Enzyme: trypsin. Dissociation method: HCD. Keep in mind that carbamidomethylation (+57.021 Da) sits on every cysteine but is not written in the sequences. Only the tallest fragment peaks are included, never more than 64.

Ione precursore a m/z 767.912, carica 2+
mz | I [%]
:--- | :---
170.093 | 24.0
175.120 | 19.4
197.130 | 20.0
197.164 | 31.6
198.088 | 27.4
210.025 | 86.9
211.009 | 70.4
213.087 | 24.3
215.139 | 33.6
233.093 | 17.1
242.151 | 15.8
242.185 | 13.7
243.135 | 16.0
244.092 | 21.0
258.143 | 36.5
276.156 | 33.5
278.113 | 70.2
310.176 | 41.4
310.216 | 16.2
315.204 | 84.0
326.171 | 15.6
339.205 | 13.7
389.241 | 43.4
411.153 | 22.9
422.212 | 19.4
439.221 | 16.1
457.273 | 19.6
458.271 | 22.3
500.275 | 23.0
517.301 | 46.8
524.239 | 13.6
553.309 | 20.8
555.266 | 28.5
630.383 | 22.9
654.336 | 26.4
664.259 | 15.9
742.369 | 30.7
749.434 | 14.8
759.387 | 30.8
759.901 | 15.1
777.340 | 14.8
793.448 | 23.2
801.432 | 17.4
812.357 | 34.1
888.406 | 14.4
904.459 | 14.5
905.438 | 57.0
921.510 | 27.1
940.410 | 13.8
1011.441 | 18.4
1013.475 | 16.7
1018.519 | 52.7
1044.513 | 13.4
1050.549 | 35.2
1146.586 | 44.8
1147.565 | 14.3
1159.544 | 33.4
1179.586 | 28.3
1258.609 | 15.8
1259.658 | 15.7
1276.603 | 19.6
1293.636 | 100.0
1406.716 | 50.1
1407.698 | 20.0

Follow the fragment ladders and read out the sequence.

The precursor at m/z 767.912 with charge 2+ has a neutral mass of 1533.809 Da.

y ions: C-terminus first, starting mass water plus a proton (19.018):
y2 276.156: +257.138 = a gap, perhaps E + K, or R + T
y3 389.241: +113.085 = L/I
y4 517.301: +128.060 = Q
y5 630.383: +113.082 = L/I
y6 793.448: +163.065 = Y
y7 921.510: +128.062 = Q
y8 1050.549: +129.039 = E
y9 1179.586: +129.037 = E
y10 1293.636: +114.050 = N
y11 1406.716: +113.080 = L/I
Intact peptide (MH+) less the final y ion: 128.10 = K

b series from the N-terminal end, starting value H+ (1.007):
b2 242.185: +241.178 = a gap, perhaps K + L/I
b 742.369: +500.184 = an unresolved gap
b 905.438: +163.069 = Y
b 1018.519: +113.081 = L/I
b 1146.586: +128.067 = Q
b 1259.658: +113.072 = L/I
Step from the final b ion to the whole peptide (MH+ - H2O): 257.15 = a gap, perhaps E + K, or R + T

From these steps alone: KLNEEQYLQL<gap 257.138>. Any L could be I.

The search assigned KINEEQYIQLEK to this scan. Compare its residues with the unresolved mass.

257.138 = EK (calculated 257.138)
Total: 1533.804 Da calculated, 1533.809 Da from the precursor.

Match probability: 99%
Ion assignments: int(LE-CO) (215.139), int(IQ) (242.151), b2 (242.185), int(LE) (243.135), int(NE) (244.092), y2-H2O (258.143), y2 (276.156), b3-NH3 (339.205), y3 (389.241), y4-NH3 (500.275), y4 (517.301), y5 (630.383), b6 (742.369), p-NH3^2 (759.387), y6 (793.448), b7-NH3 (888.406), b7 (905.438), y7 (921.510), b8 (1018.519), y8 (1050.549), b9 (1146.586), y9 (1179.586), b10 (1259.658), y10-NH3 (1276.603), y10 (1293.636), y11 (1406.716)
Likely also present: YNVDNECLNVPAK (2+, m/z 768.36): b2 (278.113), y3 (315.204), y7 (801.432), y9 (1044.513), y10 (1159.544), y11 (1258.609)